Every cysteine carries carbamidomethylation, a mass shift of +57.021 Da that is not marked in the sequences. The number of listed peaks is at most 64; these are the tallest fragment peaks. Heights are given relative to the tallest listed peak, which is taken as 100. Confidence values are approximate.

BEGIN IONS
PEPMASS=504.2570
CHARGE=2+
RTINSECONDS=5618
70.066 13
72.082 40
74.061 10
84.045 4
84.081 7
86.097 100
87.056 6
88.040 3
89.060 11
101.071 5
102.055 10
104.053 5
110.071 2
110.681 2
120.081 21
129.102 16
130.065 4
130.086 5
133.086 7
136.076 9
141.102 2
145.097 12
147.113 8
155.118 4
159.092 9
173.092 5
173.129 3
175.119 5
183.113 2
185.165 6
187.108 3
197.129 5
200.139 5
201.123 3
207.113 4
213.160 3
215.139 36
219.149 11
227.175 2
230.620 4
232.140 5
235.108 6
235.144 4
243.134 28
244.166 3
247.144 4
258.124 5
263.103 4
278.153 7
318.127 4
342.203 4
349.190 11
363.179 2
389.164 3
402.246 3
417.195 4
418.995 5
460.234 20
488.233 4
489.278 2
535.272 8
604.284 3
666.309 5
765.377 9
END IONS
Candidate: LEVMWAMK [firm]
Modified residues: none
Chemical formula: C46H74N10O11S2
Calculated mass: 1006.4980 Da
Intensity explained: 59%
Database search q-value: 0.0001
Precursor neutral mass: 1006.499 Da
Order not fixed by the main ion series: L1-E2
Ions assigned: 147.113 [y1], 278.153 [y2], 349.190 [y3], 535.272 [y4], 666.309 [y5], 765.377 [y6], 243.134 [b2], 342.203 [b3], 129.102 [y1-H2O], 130.086 [y1-NH3], 215.139 [a2], 258.124 [int(WA)], 318.127 [int(MW)], 389.164 [int(MWA)], 417.195 [int(VMW)], 488.233 [int(VMWA)], 72.082 [imm(V)], 84.045 [imm(E-H2O)], 84.081 [imm(K-NH3)], 86.097 [imm(L/I)], 102.055 [imm(E)], 104.053 [imm(M)], 159.092 [imm(W)]

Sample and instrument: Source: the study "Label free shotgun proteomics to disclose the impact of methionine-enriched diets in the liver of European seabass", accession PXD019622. The sample comes from Dicentrarchus labrax. Sample conditions: material: liver; time: 85 days of feeding. The peptides come from proteins digested with trypsin. Measured on Q Exactive.